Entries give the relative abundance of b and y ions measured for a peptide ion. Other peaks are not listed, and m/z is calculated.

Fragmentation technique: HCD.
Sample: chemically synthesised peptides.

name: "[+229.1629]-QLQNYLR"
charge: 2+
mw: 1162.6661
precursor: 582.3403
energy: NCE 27
mz_array: [175.119, 288.203, 358.229, 451.266, 471.313, 565.309, 599.371, 693.368, 713.414, 806.452, 876.478, 989.562]
intensity_array: [1000, 60, 400, 40, 140, 110, 140, 70, 180, 150, 200, 230]
annotation: ["y1", "y2", "b1", "y3", "b2", "y4", "b3", "y5", "b4", "y6", "b5", "b6"]

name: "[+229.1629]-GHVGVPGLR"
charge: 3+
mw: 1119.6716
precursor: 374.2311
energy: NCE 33
mz_array: [175.119, 212.629, 221.642, 262.163, 271.176, 287.192, 288.203, 290.674, 340.208, 345.224, 424.251, 442.277, 523.319, 541.346, 580.340, 598.367, 679.409, 697.436]
intensity_array: [180, 210, 300, 130, 30, 120, 30, 530, 20, 200, 1000, 850, 70, 40, 220, 180, 20, 10]
annotation: ["y1", "b2 2+", "y4 2+", "b3 2+", "y5 2+", "b1", "y2", "b4 2+", "b5 2+", "y3", "b2", "y4", "b3", "y5", "b4", "y6", "b5", "y7"]

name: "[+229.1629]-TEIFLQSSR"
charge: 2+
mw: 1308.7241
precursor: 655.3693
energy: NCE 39
mz_array: [175.119, 262.151, 331.218, 349.183, 460.260, 477.242, 573.345, 590.326, 720.413, 737.394, 833.497, 850.478, 961.556, 979.521, 1048.588]
intensity_array: [530, 130, 230, 110, 590, 100, 670, 120, 1000, 220, 450, 370, 200, 220, 50]
annotation: ["y1", "y2", "b1", "y3", "b2", "y4", "b3", "y5", "b4", "y6", "b5", "y7", "b6", "y8", "b7"]

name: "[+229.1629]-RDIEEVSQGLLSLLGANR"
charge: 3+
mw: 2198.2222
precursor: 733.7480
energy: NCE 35
mz_array: [175.119, 251.153, 289.162, 307.695, 360.199, 372.216, 386.271, 417.220, 436.737, 486.272, 501.298, 529.788, 530.305, 593.817, 622.328, 643.389, 678.870, 730.421, 735.412, 743.425, 778.928, 835.470, 843.505, 872.468, 892.012, 920.523, 956.589, 971.536, 1013.610, 1058.568, 1141.669, 1186.627, 1228.701, 1243.648, 1327.769, 1356.732, 1456.812, 1469.816, 1556.848, 1698.938]
intensity_array: [100, 140, 20, 10, 40, 110, 20, 410, 450, 220, 60, 190, 460, 330, 1000, 280, 540, 960, 270, 50, 210, 50, 720, 220, 40, 30, 150, 120, 510, 100, 110, 60, 160, 220, 40, 80, 20, 20, 10, 20]
annotation: ["y1", "b2 2+", "y2", "b3 2+", "y3", "b4 2+", "b1", "y4", "b5 2+", "b6 2+", "b2", "b7 2+", "y5", "b8 2+", "b9 2+", "y6", "b10 2+", "y7", "b11 2+", "b4", "b12 2+", "b13 2+", "y8", "b5", "b14 2+", "b15 2+", "y9", "b6", "y10", "b7", "y11", "b8", "y12", "b9", "y13", "b10", "y14", "b11", "b12", "y16"]